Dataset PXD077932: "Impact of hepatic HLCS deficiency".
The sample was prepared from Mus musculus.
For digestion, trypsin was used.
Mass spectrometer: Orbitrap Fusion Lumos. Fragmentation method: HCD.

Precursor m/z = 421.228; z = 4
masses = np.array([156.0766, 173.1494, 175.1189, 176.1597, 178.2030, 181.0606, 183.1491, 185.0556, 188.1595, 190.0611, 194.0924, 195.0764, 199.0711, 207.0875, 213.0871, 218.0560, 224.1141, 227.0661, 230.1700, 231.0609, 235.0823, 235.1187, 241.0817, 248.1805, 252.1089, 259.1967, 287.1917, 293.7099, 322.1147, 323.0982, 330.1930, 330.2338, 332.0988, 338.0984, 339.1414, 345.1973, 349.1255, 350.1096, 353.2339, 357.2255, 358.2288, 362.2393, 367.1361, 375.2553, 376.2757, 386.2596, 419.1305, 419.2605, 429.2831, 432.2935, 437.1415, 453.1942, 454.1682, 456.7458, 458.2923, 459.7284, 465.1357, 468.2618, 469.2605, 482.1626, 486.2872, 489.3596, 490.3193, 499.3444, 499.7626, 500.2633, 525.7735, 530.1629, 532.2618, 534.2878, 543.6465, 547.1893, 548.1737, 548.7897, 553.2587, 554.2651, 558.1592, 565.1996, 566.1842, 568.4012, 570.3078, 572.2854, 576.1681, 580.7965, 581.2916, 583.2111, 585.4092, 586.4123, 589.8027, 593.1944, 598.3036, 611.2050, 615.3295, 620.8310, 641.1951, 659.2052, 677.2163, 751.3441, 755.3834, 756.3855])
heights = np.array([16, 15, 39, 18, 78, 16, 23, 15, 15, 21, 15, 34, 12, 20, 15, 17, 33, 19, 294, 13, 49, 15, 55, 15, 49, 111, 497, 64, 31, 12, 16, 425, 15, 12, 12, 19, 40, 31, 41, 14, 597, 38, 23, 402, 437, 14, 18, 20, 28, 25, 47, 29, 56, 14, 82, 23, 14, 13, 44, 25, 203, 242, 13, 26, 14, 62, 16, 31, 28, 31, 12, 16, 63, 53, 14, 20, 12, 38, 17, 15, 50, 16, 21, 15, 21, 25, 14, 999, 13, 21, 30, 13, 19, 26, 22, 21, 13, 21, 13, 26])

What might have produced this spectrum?
[+229.1629]-GAQEDDNHPLK[+229.1629], probability 0.99

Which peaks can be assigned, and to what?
{"376.2757": "y1", "489.3596": "y2", "586.4123": "y3", "293.7099": "y3(2+)", "362.2393": "y4(2+)", "419.2605": "y5(2+)", "534.2878": "y7(2+)", "287.1917": "b1", "358.2288": "b2", "486.2872": "b3", "615.3295": "b4", "568.4012": "y3-H2O", "468.2618": "y6-NH3(2+)", "525.7735": "y7-NH3(2+)", "589.8027": "y8-H2O(2+)", "469.2605": "b3-NH3", "598.3036": "b4-NH3", "259.1967": "a1", "330.2338": "a2", "458.2923": "a3", "224.1141": "int(NH-CO)", "231.0609": "int(DD)", "235.1187": "int(HP)", "252.1089": "int(NH)", "367.1361": "int(DNH)", "482.1626": "int(DDNH)", "230.1700": "intact tag"}

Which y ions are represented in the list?
y1, y2, y3, y4, y5 and y7.

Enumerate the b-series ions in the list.
b1, b2, b3 and b4.